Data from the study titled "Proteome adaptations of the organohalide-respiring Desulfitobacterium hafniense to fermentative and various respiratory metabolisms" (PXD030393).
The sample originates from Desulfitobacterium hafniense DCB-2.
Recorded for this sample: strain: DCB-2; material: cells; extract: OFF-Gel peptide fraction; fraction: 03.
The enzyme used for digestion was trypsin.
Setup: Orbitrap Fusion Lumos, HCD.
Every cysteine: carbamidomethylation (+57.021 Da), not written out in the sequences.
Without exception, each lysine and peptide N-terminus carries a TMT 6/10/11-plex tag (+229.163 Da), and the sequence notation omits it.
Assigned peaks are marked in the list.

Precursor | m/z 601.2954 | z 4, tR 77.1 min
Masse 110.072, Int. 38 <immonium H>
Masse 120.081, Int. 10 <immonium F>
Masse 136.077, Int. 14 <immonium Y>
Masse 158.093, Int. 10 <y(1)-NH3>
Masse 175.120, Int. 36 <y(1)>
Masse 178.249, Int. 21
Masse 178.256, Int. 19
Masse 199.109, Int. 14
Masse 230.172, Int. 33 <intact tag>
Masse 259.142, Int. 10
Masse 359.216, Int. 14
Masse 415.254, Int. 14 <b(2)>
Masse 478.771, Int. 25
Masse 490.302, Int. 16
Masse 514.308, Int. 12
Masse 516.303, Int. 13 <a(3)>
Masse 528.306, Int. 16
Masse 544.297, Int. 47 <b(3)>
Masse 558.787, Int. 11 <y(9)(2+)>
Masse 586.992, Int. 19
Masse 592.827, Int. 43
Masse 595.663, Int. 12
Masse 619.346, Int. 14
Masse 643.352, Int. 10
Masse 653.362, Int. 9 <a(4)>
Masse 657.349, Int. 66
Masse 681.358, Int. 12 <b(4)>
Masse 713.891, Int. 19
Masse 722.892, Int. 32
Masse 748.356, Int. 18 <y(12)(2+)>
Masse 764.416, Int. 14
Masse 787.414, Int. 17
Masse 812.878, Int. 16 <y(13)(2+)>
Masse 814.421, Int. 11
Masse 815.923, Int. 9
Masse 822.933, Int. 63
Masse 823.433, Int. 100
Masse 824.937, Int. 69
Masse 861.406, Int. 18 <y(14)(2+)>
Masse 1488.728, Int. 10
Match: NAEHPEYTDRFEAFAYGR - 90%
PTMs: only the fixed ones
Chemical formula: C105[13C]4H153N28[15N]O33
Precursor mass error: +9.8 ppm
Share of listed intensity explained: 31%
Source protein: Lysine--tRNA ligase (lysS, B8FZE8)
Protein positions: 385-402
Protein's organism: Desulfitobacterium hafniense
Precursor neutral mass: 2401.152 Da